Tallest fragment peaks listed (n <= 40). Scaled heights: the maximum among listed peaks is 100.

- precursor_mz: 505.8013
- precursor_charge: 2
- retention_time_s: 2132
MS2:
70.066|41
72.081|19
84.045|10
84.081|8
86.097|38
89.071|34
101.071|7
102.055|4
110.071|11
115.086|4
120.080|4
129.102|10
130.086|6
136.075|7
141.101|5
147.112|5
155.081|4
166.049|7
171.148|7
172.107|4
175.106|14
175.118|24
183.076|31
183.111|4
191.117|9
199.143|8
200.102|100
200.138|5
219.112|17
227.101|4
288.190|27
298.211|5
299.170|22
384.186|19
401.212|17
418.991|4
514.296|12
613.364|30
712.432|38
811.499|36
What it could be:
- AQVVVIPER (confidence 0.99)
Modifications: none; Mass error: -3.9 ppm; Cleavages seen: 6 of 8; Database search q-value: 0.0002; Protein match: Large ribosomal subunit protein uL4 (rplD, A0A0K2G9L7); Order taken from the database: A1-Q2, P7-E8
Assignments: y1 (175.118), y3 (401.212), y4 (514.296), y5 (613.364), y6 (712.432), y7 (811.499), b2 (200.102), b3 (299.170), y3-17 (384.186), b2-17 (183.076), a2 (172.107), VV-28 internal (171.148), VV internal (199.143), PE internal (227.101), VVV internal (298.211), immonium P (70.066), immonium V (72.081), immonium E-18 (84.045), immonium L/I (86.097), immonium Q (101.071), immonium E (102.055)

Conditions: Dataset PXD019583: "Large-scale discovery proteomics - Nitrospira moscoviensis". The sample was sourced from Nitrospira moscoviensis. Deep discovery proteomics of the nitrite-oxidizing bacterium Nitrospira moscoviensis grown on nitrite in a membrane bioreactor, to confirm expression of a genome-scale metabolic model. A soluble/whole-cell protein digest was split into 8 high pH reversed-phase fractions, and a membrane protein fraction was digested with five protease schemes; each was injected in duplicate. Experimental condition: run type: fraction series; strain: M-1; genome: NZ_CP011801.1; material: cells; medium: NOB mineral salts medium with nitrite; setting: membrane bioreactor, steady state; extract: soluble protein fraction, high pH reversed-phase fractionated; fraction: high pH fraction 3. Proteins were subjected to digestion with trypsin. MS instrument: Q Exactive.